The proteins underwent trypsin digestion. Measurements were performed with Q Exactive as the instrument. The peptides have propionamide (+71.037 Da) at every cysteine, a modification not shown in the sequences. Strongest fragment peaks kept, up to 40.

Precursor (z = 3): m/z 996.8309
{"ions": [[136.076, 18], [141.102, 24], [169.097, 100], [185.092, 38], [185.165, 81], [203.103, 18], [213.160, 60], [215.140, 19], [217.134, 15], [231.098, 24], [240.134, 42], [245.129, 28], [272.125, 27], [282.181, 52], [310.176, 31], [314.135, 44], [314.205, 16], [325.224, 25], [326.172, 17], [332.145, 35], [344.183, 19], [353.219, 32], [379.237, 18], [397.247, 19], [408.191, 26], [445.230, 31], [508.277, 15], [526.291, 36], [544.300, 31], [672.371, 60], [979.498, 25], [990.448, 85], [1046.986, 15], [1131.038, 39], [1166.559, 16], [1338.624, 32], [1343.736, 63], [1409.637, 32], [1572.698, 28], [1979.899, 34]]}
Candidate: VITTEIAPALPFYYAEDDHQQYLYK
Certainty: probable
Elemental formula: C141H202N30O42; Monoisotopic mass: 2987.4593 Da; Mass error: +3.9 ppm; Residues the ladder does not order: V1-I2, T4-E5, P8-A9, P11-Y13, A15-D18, H19-L23, Y24-K25
Fragment assignments:
imm(Y)	136.076
AP-CO internal	141.102
AP internal	169.097
TT-H2O internal	185.092
a2	185.165
TT internal	203.103
b2	213.160
IT internal	215.140
PF-CO internal	217.134
TE internal	231.098
APA internal	240.134
PF internal	245.129
IAP internal	282.181
y2	310.176
TTE-H2O internal	314.135
b3	314.205
TEI-H2O internal	326.172
TTE internal	332.145
TEI internal	344.183
IAPA internal	353.219
PALP internal	379.237
b4-H2O	397.247
PFY internal	408.191
ITTE internal	445.230
b5-H2O	526.291
b5	544.300
y7	979.498
y15^2	990.448
y16^2	1046.986
y18^2	1131.038
y19^2	1166.559
y11	1409.637
y12	1572.698
y15	1979.899